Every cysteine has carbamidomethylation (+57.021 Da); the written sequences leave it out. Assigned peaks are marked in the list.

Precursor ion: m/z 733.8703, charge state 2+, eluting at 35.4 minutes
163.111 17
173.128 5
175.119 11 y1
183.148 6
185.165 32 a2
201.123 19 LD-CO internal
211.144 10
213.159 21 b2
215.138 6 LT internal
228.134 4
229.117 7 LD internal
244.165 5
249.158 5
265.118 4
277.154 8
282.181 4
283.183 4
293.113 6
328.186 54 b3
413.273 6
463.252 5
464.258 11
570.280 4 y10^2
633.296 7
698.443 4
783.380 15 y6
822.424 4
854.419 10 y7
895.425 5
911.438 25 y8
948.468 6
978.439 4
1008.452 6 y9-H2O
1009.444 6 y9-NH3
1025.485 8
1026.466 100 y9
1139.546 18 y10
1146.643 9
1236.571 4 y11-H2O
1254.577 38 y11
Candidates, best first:
1. VLDIN(deam)GASCFLTR	almost certain
PTMs: deamidation on N5
Mass error: +1.7 ppm
Backbone bonds with an ion: 7 of 12
Source protein: Aminomethyltransferase (LOC104231511, A0A1U7X8P5)
Residues: 212-224
Precursor neutral mass: 1465.726 Da
Order not fixed by the main ion series: V1-L2, S8-T12

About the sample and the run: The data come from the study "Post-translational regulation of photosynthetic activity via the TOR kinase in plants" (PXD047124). The sample was taken from Nicotiana benthamiana. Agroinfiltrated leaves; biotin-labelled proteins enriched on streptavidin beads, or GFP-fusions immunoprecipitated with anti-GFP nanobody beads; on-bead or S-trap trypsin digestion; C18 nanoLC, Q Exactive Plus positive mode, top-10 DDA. Protease for the digest: trypsin. Precursors were fragmented using HCD.